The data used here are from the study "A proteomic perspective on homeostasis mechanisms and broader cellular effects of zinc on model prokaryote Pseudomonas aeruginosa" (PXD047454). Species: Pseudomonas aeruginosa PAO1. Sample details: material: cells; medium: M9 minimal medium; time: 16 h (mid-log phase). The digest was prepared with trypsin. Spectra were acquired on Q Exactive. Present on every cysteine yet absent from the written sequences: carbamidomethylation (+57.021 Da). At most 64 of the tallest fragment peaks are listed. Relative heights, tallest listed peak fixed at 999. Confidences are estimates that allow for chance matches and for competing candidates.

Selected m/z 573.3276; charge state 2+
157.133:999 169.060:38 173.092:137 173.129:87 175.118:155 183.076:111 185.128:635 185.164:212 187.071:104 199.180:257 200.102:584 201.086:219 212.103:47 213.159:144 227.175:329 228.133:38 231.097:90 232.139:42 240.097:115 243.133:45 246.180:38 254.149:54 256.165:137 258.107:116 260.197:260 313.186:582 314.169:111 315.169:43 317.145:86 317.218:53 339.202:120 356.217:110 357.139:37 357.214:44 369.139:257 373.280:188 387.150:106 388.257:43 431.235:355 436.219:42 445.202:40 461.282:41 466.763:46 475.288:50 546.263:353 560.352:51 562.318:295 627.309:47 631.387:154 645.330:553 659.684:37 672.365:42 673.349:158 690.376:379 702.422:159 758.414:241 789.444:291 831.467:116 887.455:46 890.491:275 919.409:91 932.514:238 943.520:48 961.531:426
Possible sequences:
#1 AIATVQSSAAVK (0.99)
Formula: C49H88N14O17; Precursor mass error: -4.0 ppm; Protein's organism: Pseudomonas aeruginosa; Neutral mass: 1144.641 Da; Cleavage: one end was not made by the enzyme; Order not shown by the fragments: A1-I2, V11-K12
Peak labels: 246.180 y2, 317.218 y3, 388.257 y4, 475.288 y5, 562.318 y6, 690.376 y7, 789.444 y8, 890.491 y9, 961.531 y10, 185.128 b2, 256.165 b3, 357.214 b4, 672.365 y7-H2O, 673.349 y7-NH3, 943.520 y10-H2O, 339.202 b4-H2O, 157.133 a2, 317.145 SSAA internal